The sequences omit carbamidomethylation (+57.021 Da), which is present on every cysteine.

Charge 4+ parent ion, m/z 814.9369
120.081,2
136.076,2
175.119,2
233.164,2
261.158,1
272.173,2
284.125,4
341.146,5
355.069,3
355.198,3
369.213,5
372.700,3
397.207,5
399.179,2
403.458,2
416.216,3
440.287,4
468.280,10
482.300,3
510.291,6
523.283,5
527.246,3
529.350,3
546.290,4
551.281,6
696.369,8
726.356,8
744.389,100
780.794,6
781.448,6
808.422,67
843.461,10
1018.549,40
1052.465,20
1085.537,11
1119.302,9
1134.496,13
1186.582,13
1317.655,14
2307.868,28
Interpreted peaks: 546.290 [y5], 744.389 [y7], 372.700 [y7++], 843.461 [y8], 1317.655 [y12], 369.213 [b4], 468.280 [b5], 808.422 [b9], 1018.549 [b11], 440.287 [a5], 284.125 [int. GEP], 341.146 [int. PGGE], 355.198 [int. PSAV], 397.207 [int. GEPI], 510.291 [int. PEGLL], 527.246 [int. PTAEQ], 551.281 [int. PGGEPI], 696.369 [int. PEGLLW]
Leading candidate: LPSAVPGGEPIPEGLLWLLMTNQVPTAEQAK (prob. 90%)
Modifications: none | Precursor mass error: -0.9 ppm | Matched intensity: 67% | Cleavages seen: 8 of 30 | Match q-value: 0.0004 | Precursor neutral mass: 3255.718 Da | Order taken from the database: L1-A4, P6-E9, P10-I11, P12-L19, M20-Q23, P25-T26, A27-K31

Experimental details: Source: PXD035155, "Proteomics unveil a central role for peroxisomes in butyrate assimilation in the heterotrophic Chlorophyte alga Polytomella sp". The analysed material came from Polytomella sp. SAG 198.80. Experimental condition: strain: SAG 198.80; material: cells; medium: HAP medium with acetate (1 gC/L); time: exponential growth phase. The digestion used trypsin. Which instrument? Q Exactive HF.